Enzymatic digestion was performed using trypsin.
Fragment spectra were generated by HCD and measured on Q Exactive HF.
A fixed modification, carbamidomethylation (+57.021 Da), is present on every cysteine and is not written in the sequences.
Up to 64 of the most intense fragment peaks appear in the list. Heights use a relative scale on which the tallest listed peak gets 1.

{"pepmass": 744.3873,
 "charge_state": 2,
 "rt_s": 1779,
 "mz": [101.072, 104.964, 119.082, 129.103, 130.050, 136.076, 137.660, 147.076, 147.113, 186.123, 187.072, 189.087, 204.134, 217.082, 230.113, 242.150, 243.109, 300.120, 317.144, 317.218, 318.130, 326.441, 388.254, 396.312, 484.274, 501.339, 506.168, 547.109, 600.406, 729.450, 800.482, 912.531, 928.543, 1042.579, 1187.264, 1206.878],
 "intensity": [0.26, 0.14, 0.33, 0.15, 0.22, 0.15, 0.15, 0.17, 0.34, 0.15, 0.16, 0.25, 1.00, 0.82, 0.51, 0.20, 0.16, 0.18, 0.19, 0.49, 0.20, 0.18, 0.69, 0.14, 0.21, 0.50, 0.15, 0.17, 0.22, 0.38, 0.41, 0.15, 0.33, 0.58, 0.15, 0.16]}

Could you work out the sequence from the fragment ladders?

The precursor m/z of 744.3873 at charge 2+ translates to a neutral mass of 1486.760 Da.

The y ions, taken from the C-terminus, build up from water plus a proton (19.018):
y1 147.113: +128.095 = K
y2 204.134: +57.021 = G
y3 317.218: +113.084 = L/I
y4 388.254: +71.036 = A
y5 501.339: +113.085 = L/I
y6 600.406: +99.067 = V
y7 729.450: +129.044 = E
y8 800.482: +71.032 = A
y9 928.543: +128.061 = Q
y10 1042.579: +114.036 = N
Difference between MH+ and the last y ion: 445.19 = an unassigned stretch

b ions in order from the N-terminus, measured from a proton (1.007):
b2 217.082: +216.075 = perhaps D + T, or E + S (order unknown)
b3 318.130: +101.048 = T

Across the two ladders, b 318.130 to the complement of y 1042.579: 128.07 = Q

These steps get as far as <gap 216.075>TQNQAEVLALGK, leaving the gaps open. Mass does not tell L from I, so L stands for either.

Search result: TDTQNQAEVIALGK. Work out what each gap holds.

216.075: TD, 216.075 by calculation
The whole peptide comes to 1486.763 Da, against 1486.760 measured.

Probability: 0.99
Peaks accounted for: 101.072 (immonium Q); 129.103 (y1-H2O); 147.113 (y1); 186.123 (y2-H2O); 189.087 (a2); 204.134 (y2); 217.082 (b2); 230.113 (TQ internal); 242.150 (ALG internal); 243.109 (QN internal); 300.120 (b3-H2O); 317.218 (y3); 318.130 (b3); 388.254 (y4); 501.339 (y5); 600.406 (y6); 729.450 (y7); 800.482 (y8); 928.543 (y9); 1042.579 (y10)